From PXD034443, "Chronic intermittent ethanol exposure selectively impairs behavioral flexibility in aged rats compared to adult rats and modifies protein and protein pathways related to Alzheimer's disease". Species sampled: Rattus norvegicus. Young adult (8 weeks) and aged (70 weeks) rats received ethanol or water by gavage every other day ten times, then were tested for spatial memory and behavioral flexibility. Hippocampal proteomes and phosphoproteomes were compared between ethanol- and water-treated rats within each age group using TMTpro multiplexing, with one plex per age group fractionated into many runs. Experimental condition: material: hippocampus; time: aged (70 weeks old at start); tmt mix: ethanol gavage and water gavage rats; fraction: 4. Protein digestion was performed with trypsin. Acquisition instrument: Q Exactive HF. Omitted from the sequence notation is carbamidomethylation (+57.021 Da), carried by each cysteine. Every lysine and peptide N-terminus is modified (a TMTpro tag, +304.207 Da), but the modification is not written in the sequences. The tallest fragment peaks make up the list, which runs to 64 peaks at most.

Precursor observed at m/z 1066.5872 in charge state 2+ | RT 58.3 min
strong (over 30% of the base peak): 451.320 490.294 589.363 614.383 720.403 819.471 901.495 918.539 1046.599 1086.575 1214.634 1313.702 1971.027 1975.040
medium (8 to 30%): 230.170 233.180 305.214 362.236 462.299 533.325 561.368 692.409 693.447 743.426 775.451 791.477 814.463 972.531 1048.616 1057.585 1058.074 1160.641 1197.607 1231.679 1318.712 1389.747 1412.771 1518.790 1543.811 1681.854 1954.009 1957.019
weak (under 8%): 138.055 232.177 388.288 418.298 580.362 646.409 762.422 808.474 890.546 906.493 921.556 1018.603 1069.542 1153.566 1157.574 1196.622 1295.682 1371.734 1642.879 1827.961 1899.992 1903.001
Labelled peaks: {"819.471": "b5", "720.403": "b4", "918.539": "b6", "589.363": "b3", "451.320": "y1", "614.383": "y2", "1313.702": "y9", "1214.634": "y8", "490.294": "b2", "901.495": "y5", "1086.575": "y7", "1046.599": "b7", "743.426": "y3", "972.531": "y6", "814.463": "y4", "1160.641": "b8", "1231.679": "b9", "1058.074": "prec-NH3 2+", "1543.811": "y11", "1412.771": "y10", "1518.790": "b12", "305.214": "tag ion", "561.368": "a3", "1197.607": "y8-NH3", "791.477": "a5", "362.236": "b1", "1318.712": "b10", "1057.585": "prec-H2O 2+", "1681.854": "b13", "1389.747": "b11", "462.299": "a2", "692.409": "a4", "1371.734": "b11-H2O", "1196.622": "y8-H2O", "1642.879": "y12", "1069.542": "y7-NH3", "1295.682": "y9-H2O", "1018.603": "a7", "890.546": "a6"}
Proposed peptide: GQVMVVQNASAEYK
Certainty: almost certain, 99%
Modified residues: only the fixed ones; Theoretical neutral mass: 2131.1593 Da; Mass error: +0.3 ppm; Cleavages seen: 13 of 13; Protein match: Protein piccolo (Pclo, Q9JKS6); Protein positions: 4686-4699; Species: Rattus norvegicus; Observed mass: 2131.160 Da; Stretches of unproven order: none